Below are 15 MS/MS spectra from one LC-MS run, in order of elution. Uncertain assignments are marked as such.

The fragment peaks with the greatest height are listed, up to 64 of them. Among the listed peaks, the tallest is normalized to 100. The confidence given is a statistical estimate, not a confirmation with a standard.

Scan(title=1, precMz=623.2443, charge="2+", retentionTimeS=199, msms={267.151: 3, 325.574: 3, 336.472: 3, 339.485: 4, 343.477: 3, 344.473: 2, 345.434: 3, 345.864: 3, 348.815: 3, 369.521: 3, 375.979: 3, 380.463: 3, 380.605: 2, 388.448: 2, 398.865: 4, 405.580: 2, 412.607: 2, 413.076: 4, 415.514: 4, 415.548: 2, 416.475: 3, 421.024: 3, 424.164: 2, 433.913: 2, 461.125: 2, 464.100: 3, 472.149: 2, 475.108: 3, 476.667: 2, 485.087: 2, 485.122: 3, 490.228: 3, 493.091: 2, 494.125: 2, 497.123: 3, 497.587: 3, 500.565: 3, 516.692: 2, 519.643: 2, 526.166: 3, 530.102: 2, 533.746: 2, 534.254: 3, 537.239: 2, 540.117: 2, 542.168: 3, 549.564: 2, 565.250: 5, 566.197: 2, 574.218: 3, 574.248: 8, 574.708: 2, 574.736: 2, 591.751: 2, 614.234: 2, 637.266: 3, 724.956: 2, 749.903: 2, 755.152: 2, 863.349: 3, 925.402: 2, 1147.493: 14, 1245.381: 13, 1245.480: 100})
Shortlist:
* KSS(+79.97)PEM(+15.99)EDAR: tentative
* KS(+79.97)SPEM(+15.99)EDAR: tentative
The peaks do not settle the modification site.
Ion assignments (top candidate):
ion	m/z
y4+	490.228
precursor-H3PO4++	574.248
precursor-H2O++	614.234
y5+	637.266
y7+	863.349
precursor+	1245.480

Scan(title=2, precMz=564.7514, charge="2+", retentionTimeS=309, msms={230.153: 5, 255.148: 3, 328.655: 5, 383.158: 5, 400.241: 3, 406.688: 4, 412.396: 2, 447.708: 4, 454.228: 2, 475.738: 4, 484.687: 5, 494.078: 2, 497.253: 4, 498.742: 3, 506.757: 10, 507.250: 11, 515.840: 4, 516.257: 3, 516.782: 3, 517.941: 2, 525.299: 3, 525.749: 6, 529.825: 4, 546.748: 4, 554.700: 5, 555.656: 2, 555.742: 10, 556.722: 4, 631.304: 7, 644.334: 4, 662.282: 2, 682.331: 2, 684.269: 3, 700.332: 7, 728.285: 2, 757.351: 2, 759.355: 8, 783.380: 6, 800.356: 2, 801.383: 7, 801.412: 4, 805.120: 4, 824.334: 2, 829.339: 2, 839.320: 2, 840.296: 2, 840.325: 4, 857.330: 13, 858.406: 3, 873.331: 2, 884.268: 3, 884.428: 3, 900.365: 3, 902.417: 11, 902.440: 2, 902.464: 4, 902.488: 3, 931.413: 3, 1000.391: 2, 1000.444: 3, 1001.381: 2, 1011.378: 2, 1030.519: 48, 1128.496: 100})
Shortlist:
* KTTS(+79.97)TEEPR: fairly confident
* KTT(+79.97)STEEPR: doubtful
The peaks do not settle the modification site.
Modifications: phosphorylation on S4
Residues the ladder does not order: T3-S4, T5-E6, P8-R9
Ion assignments (top candidate):
ion	m/z
b2+	230.153
y2-NH3+	255.148
precursor-H2O++	555.742
y5+	631.304
y6-H3PO4+	700.332
b6+	728.285
b7-H3PO4+	759.355
y7-H3PO4+	801.383
b7-H2O+	839.320
b7-NH3+	840.296
b7+	857.330
y8-H3PO4+	902.417
y8+	1000.391
precursor+	1128.496

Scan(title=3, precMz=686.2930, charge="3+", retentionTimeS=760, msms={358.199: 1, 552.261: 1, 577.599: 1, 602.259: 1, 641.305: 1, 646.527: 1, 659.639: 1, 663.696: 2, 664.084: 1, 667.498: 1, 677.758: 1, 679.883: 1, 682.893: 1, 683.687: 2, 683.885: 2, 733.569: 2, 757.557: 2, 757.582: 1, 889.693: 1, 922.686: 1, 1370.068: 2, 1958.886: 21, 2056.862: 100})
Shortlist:
* AS(+79.97)VRGSSEEDEDARTPDR: doubtful
* ASVRGS(+79.97)SEEDEDARTPDR: doubtful
* ASVRGSS(+79.97)EEDEDARTPDR: doubtful
The peaks do not settle the modification site.
Ion assignments (top candidate):
ion	m/z
y6++	358.199
y10++	602.259
precursor+	2056.862

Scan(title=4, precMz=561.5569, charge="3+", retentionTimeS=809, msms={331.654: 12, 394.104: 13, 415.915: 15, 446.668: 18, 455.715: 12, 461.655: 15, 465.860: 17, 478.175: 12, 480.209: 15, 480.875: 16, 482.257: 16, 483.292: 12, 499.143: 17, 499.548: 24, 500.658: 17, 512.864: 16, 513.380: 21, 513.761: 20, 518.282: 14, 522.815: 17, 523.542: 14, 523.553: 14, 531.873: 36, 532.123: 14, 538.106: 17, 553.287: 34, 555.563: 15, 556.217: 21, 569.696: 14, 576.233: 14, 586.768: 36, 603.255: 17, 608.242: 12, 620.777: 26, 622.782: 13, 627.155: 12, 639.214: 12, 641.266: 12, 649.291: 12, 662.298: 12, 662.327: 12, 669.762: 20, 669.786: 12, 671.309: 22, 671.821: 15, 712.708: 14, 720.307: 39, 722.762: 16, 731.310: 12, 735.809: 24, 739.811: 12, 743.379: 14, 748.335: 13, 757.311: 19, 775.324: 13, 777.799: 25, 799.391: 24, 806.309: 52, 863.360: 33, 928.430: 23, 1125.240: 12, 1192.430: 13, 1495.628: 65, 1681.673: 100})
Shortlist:
* AGDTS(+79.97)DQEGHSLEEK: fairly confident
Modifications: phosphorylation on S5
Residues the ladder does not order: D3-T4, S5-Q7, G9-S11, L12-K15
Ion assignments:
ion	m/z
y8-H2O++	455.715
y4+	518.282
y11-H3PO4++	620.777
y11++	669.762
y13++	777.799
y7+	799.391
y14++	806.309
y8+	928.430

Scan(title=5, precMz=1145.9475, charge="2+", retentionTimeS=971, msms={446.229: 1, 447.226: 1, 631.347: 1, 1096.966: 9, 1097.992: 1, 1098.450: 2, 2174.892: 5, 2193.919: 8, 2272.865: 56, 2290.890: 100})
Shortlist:
* QRGS(+79.97)ETGSETHES(+79.97)DLAPSDK: doubtful
* QRGSETGS(+79.97)ETHES(+79.97)DLAPSDK: doubtful
* QRGS(+79.97)ETGS(+79.97)ETHESDLAPSDK: doubtful
The peaks do not settle the modification site.
Ion assignments (top candidate):
ion	m/z
y4+	446.229
precursor-H3PO4++	1096.966
precursor+	2290.890

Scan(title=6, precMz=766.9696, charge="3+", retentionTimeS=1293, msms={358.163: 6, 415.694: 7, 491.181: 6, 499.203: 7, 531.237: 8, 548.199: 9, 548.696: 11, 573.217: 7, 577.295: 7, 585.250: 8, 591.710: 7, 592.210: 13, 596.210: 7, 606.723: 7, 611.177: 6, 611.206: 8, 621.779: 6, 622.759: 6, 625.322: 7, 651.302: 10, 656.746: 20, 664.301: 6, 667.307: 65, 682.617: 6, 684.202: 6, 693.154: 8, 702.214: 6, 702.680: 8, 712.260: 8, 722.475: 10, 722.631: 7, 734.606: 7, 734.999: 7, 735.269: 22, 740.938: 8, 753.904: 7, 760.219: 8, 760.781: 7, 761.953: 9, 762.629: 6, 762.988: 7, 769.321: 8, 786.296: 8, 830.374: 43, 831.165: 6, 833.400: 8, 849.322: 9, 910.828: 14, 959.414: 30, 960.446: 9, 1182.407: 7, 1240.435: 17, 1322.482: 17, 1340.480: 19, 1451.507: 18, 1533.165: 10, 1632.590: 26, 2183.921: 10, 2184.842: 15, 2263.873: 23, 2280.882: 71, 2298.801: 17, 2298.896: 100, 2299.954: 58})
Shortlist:
* VS(+79.97)THSQEMDSGTEYGMGSSTK: tentative
* VSTHS(+79.97)QEMDSGTEYGMGSSTK: doubtful
* VST(+79.97)HSQEMDSGTEYGMGSSTK: doubtful
The peaks do not settle the modification site.
Ion assignments (top candidate):
ion	m/z
y8++	415.694
b9-H3PO4++	499.203
b9++	548.199
b9++ isotope	548.696
b10++	591.710
b5+	592.210
b11-H2O++	611.206
y7+	667.307
b13++	735.269
y8+	830.374
b7+	849.322
b16++	910.828
y9+	959.414
b10+	1182.407
b12-H2O+	1322.482
b12+	1340.480
b13-H2O+	1451.507
b14+	1632.590
precursor+	2298.896

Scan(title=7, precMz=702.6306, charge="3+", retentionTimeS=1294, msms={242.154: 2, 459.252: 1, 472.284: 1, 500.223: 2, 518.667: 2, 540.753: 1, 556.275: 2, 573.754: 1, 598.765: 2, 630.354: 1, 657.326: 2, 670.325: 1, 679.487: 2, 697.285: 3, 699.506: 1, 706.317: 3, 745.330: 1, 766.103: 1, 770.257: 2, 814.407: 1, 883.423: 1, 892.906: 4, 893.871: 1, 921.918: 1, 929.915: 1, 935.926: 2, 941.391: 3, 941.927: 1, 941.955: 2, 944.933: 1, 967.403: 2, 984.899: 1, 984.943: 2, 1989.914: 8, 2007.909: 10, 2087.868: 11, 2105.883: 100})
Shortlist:
* HSPEEDFRQS(+79.97)PQEHFR: fairly confident
Modifications: phosphorylation on S10
Residues the ladder does not order: P3-D6, F7-E13, H14-R16
Ion assignments:
ion	m/z
y3+	459.252
y10-H3PO4++	657.326
y10++	706.317
y15-H3PO4++	935.926
y14++	941.391
y15++	984.899
precursor+	2105.883

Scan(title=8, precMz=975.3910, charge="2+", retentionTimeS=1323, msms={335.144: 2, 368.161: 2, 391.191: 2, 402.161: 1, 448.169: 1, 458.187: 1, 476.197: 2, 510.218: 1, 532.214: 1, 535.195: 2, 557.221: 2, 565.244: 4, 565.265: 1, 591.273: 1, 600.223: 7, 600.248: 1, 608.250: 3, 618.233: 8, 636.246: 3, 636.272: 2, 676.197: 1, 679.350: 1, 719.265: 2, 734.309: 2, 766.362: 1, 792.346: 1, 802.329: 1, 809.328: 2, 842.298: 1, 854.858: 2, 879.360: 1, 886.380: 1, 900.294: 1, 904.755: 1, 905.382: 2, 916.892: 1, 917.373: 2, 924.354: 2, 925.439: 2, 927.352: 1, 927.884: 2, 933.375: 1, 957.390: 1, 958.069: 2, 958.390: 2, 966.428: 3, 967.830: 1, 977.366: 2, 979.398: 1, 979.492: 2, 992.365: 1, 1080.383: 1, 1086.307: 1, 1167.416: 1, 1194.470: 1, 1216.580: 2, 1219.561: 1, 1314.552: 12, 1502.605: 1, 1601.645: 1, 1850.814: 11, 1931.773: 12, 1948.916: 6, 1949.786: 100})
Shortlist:
* SSSADSTPS(+79.97)PTSSLSSEDK: fairly confident
Modifications: phosphorylation on S9
Residues the ladder does not order: S1-A4, P8-S9, P10-L14, S15-K19
Ion assignments:
ion	m/z
b5+	448.169
b6+	535.195
y5+	565.244
y11-H2O++	600.248
a7+	608.250
b7-H2O+	618.233
b7+	636.246
b9-H3PO4+	802.329
y15++	809.328
y17-H2O++	879.360
b9+	900.294
b11-H2O+	1080.383
b12-H2O+	1167.416
y12-H3PO4+	1216.580
y12+	1314.552
y14+	1502.605
precursor+	1949.786

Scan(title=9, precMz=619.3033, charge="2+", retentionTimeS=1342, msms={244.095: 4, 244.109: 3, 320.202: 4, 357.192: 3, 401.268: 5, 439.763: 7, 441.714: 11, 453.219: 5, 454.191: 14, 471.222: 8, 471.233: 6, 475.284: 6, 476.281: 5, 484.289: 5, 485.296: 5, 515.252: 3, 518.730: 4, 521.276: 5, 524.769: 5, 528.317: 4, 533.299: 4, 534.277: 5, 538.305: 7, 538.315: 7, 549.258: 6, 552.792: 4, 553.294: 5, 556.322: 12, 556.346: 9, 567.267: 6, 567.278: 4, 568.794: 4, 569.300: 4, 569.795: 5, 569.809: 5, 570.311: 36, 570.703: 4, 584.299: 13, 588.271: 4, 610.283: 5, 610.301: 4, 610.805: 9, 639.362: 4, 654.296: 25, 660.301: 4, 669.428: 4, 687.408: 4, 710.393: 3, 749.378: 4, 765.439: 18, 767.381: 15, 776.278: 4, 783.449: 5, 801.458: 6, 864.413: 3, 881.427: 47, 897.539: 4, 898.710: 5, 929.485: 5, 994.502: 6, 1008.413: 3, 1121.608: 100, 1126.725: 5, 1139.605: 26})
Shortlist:
* GDALNLSS(+79.97)PKR: confident
Modifications: phosphorylation on S8
Residues the ladder does not order: G1-A3, S8-R11
Ion assignments:
ion	m/z
b3+	244.095
b5-NH3+	454.191
b5+	471.222
y9-H3PO4++	484.289
y9-NH3++	524.769
y4-H2O+	549.258
y5-H3PO4+	556.322
y4+	567.267
b6-NH3+	567.278
precursor-H3PO4++	570.311
b6+	584.299
precursor-H2O++	610.301
y5+	654.296
y6-H2O+	749.378
y6+	767.381
y7-H3PO4+	783.449
y7-NH3+	864.413
y7+	881.427
y8+	994.502

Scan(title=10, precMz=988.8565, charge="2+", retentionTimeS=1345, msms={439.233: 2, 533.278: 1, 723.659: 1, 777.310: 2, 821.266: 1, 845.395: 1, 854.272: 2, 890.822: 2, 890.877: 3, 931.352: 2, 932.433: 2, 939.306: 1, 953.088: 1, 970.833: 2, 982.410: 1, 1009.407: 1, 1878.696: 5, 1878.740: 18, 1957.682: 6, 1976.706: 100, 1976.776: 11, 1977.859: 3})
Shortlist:
* DLTHS(+79.97)DS(+79.97)ESSLHMSDR: doubtful
* DLT(+79.97)HS(+79.97)DSESSLHMSDR: doubtful
* DLT(+79.97)HSDS(+79.97)ESSLHMSDR: doubtful
The peaks do not settle the modification site.
Ion assignments (top candidate):
ion	m/z
y7+	845.395
y15++	931.352
y8+	932.433
precursor+	1976.706

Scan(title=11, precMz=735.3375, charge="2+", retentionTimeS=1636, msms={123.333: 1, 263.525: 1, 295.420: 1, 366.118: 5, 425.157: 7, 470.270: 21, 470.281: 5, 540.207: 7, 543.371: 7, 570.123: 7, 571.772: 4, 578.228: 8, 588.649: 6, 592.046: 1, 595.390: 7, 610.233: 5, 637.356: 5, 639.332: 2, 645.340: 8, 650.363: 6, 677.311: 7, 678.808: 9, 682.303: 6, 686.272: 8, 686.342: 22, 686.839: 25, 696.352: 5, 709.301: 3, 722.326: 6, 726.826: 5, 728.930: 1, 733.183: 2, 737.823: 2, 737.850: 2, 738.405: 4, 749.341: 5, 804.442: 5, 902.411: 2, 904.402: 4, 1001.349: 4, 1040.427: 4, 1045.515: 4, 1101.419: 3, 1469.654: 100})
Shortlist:
* S(+79.97)RTPSLPT(+79.97)PPTR: leaning
* SRT(+79.97)PSLPT(+79.97)PPTR: doubtful
The peaks do not settle the modification site.
Ion assignments (top candidate):
ion	m/z
b3+	425.157
y4+	470.270
y6-H3PO4+	650.363
precursor-H3PO4++	686.342
precursor-H3PO4++ isotope	686.839
b6+	722.326
precursor-NH3++	726.826
b8-H3PO4+	902.411
y9+	1045.515
precursor+	1469.654

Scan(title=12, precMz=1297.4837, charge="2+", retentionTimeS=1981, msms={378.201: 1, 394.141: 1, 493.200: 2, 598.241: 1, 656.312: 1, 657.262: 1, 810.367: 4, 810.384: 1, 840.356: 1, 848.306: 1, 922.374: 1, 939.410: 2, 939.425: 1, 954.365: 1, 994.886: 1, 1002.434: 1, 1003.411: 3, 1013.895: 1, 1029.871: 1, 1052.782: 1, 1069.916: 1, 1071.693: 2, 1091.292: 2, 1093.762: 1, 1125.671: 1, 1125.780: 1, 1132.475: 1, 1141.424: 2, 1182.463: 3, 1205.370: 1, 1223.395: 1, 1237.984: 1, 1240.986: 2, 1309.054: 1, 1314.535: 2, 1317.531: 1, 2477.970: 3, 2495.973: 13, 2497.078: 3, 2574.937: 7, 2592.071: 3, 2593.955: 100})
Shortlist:
* DYDVYS(+79.97)DNDIC(+57.02)SQESEDNFAK: leaning
* DYDVY(+79.97)SDNDIC(+57.02)SQESEDNFAK: doubtful
* DYDVYSDNDIC(+57.02)S(+79.97)QESEDNFAK: doubtful
The peaks do not settle the modification site.
Ion assignments (top candidate):
ion	m/z
b4+	493.200
y7+	810.367
y8-NH3+	922.374
y8+	939.410
b8-H3PO4+	954.365
b10-H3PO4+	1182.463
y11+	1314.535
precursor+	2593.955

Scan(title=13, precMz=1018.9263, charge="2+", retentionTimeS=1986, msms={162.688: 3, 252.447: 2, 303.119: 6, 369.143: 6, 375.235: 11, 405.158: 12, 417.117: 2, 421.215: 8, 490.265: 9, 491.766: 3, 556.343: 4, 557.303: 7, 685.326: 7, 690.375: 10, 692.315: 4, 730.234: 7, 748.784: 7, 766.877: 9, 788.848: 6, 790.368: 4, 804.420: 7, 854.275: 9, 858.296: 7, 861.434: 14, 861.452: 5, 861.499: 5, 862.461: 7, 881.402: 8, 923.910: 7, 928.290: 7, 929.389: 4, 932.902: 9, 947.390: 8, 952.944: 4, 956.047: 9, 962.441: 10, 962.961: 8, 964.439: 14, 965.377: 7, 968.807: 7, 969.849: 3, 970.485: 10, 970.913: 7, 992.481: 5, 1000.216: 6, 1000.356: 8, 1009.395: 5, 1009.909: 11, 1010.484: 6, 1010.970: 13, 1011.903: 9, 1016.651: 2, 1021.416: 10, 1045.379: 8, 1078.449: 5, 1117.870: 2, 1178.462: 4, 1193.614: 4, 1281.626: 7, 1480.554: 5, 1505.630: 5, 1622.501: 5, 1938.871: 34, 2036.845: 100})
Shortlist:
* SSTEGSES(+79.97)SIMGNSIDTVR: doubtful
* SSTEGSESS(+79.97)IMGNSIDTVR: doubtful
* SSTEGS(+79.97)ESSIMGNSIDTVR: doubtful
The peaks do not settle the modification site.
Ion assignments (top candidate):
ion	m/z
y3+	375.235
b4+	405.158
y4+	490.265
y6+	690.375
y7+	804.420
y8+	861.434
b10-H3PO4+	947.390
y9+	992.481
precursor-H2O++	1009.909
b10+	1045.379
b11-H3PO4+	1078.449
precursor+	2036.845

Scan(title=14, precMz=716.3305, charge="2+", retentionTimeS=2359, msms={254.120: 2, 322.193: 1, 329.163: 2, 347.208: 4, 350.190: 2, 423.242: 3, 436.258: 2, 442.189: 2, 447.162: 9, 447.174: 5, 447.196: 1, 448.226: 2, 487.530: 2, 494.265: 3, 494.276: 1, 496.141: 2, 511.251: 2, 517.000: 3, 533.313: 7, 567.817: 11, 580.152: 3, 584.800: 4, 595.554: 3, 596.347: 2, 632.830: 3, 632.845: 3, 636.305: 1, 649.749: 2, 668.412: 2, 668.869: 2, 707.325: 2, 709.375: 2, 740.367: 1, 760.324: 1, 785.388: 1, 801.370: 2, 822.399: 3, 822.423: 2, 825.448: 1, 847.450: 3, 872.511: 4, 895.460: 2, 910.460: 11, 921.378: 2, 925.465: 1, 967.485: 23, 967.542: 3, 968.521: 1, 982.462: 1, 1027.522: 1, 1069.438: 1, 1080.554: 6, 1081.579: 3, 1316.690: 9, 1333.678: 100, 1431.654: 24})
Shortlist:
* S(+79.97)PSLGSDLTFATR: confident
Modifications: phosphorylation on S1
Residues the ladder does not order: P2-S3, S6-T9, A11-R13
Ion assignments:
ion	m/z
y3+	347.208
b4-H2O+	447.162
y4+	494.276
b6-H3PO4+	511.251
y12++	632.830
precursor-H2O++	707.325
y8+	910.460
y9+	967.485
y10+	1080.554
precursor+	1431.654

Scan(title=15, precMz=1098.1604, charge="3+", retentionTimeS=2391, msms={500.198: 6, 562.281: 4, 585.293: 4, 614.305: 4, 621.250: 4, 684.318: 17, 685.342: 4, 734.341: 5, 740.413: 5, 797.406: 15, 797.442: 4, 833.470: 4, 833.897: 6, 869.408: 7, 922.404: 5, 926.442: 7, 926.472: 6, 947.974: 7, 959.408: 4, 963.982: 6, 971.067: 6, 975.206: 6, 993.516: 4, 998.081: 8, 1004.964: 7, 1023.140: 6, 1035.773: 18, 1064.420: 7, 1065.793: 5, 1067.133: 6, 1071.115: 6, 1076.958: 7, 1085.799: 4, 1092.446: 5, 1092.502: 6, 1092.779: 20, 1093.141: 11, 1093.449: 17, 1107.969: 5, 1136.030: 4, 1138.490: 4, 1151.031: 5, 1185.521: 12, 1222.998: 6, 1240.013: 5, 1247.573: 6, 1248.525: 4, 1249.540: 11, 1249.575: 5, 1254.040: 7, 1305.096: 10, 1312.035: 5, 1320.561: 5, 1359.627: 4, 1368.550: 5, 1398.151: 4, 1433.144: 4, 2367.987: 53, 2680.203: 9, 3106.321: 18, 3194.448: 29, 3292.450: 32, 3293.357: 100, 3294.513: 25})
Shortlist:
* (+42.01)-ADEAALALQPGGSPSAAGADREAAS(+79.97)S(+79.97)PAGEPLR: doubtful
* (+42.01)-ADEAALALQPGGS(+79.97)PSAAGADREAASS(+79.97)PAGEPLR: doubtful
* (+42.01)-ADEAALALQPGGSPS(+79.97)AAGADREAASS(+79.97)PAGEPLR: doubtful
* (+42.01)-ADEAALALQPGGS(+79.97)PSAAGADREAAS(+79.97)SPAGEPLR: doubtful
The peaks do not settle the modification site.
Ion assignments (top candidate):
ion	m/z
b5+	500.198
b7+	684.318
b8+	797.406
precursor-NH3+++	1092.502
b25-NH3++	1185.521
y25-NH3++	1240.013
y25++	1248.525
y26++	1305.096
y24+	2367.987
y27+	2680.203
precursor+	3292.450

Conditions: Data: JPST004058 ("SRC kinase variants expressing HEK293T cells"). The material is from Homo sapiens. The sample: strain: HEK293T; material: cell lysate; extract: TiO2 phosphopeptide enrichment; genotype: GFP only (control). enzyme=trypsin.